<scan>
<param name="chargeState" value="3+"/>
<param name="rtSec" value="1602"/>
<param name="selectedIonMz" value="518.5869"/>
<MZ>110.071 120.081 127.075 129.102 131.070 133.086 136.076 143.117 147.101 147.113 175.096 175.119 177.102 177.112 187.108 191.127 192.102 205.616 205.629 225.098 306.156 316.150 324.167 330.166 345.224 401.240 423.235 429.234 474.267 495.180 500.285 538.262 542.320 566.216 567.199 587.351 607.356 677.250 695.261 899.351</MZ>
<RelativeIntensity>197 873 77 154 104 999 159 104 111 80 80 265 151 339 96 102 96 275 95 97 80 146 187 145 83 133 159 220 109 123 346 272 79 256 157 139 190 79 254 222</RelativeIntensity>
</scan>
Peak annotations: 175.119 -> y1, 495.180 -> y3, 566.216 -> y4, 695.261 -> y5, 899.351 -> y7, 330.166 -> b3, 429.234 -> b4, 542.320 -> b5, 401.240 -> a4, 316.150 -> internal TDV, 120.081 -> F immonium
Sequences that fit:
1. ITDVIIGFQ[Deamidated]AC[Carbamidomethyl]C[Carbamidomethyl]R (0.98)
Chemical formula: C66H108N18O21S2 | Share of listed intensity explained: 35% | Source protein: Myosin-9 (Myh9, Q8VDD5) | Residues: 779-791

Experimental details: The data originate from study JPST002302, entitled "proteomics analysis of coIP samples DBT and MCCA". Species sampled: Mus musculus. Experimental condition: treatment: IgG control pull-down. The peptides come from proteins digested with trypsin. The instrument in this experiment was Q Exactive; ions were fragmented by HCD.